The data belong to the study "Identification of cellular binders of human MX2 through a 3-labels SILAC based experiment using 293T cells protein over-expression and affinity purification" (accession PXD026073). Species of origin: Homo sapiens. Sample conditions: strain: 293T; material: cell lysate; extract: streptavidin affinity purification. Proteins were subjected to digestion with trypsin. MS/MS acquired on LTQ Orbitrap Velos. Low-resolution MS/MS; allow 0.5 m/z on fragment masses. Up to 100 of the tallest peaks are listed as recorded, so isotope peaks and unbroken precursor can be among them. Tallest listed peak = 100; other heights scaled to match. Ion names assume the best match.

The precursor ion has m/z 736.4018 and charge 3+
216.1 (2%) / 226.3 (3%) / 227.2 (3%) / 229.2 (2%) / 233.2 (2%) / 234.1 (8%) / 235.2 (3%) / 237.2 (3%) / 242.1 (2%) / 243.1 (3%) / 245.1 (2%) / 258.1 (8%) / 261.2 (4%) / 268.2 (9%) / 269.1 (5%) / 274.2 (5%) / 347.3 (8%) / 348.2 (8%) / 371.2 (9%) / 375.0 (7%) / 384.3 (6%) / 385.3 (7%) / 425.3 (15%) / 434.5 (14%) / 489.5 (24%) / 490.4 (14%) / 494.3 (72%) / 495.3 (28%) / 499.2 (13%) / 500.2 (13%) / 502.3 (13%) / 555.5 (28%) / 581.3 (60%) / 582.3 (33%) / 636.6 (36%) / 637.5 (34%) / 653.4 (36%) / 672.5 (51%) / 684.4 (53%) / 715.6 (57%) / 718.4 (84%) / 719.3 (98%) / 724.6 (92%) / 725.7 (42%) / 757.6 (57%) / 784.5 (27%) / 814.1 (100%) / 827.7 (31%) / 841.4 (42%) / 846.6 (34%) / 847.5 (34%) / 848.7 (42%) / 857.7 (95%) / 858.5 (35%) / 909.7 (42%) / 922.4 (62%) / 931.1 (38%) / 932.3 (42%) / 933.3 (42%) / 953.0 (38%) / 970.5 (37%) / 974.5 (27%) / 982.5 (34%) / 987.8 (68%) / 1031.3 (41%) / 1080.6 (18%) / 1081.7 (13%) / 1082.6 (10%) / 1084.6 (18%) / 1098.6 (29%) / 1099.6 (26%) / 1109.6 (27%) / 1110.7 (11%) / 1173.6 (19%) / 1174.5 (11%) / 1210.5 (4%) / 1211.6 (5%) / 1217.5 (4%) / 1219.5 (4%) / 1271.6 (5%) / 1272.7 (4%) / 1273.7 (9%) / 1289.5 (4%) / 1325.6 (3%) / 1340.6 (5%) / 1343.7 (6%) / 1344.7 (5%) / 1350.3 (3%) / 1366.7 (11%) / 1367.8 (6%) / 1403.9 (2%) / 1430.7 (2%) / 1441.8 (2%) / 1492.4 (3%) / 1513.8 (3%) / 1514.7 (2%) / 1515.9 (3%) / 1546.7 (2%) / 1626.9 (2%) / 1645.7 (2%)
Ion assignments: 234.1 y2 +SK, 347.3 y3 +I, 494.3 y4 +F, 581.3 y5 +S, 841.4 y7 +FI, 970.5 y8 +E, 1098.6 y9 +Q, 1211.6 y10 +I, 1340.6 y11 +E, 1441.8 y12 +T, 268.2 b2 +[+26.0157]-LQ, 653.4 b6, 434.5 b8²⁺ +LT, 499.2 b9²⁺ +E, 1109.6 b10 +I, 555.5 b10²⁺, 1366.7 b12 +QE, 1513.8 b13 +F, 757.6 b13²⁺, 1626.9 b14 +I, 814.1 b14²⁺, 857.7 b15²⁺ +S, 931.1 b16²⁺ +F, 987.8 b17²⁺ +I, 1031.3 b18²⁺ +S, 848.7 b15-H2O²⁺, 495.3 y4 M+1, 1110.7 b10 M+1, 1367.8 b12 M+1, 1514.7 b13 M+1
Rank 1: [+26.0157]-LQSVQALTEIQEFISFISK
Confidence: 0.85
Other contenders: none in contention
Modified residues: an acetaldehyde adduct on the N-terminus; Matched intensity: 40%; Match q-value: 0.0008; From protein: DNA-dependent protein kinase catalytic subunit (PRKDC, P78527); Taxon: Homo sapiens; Neutral mass: 2206.184 Da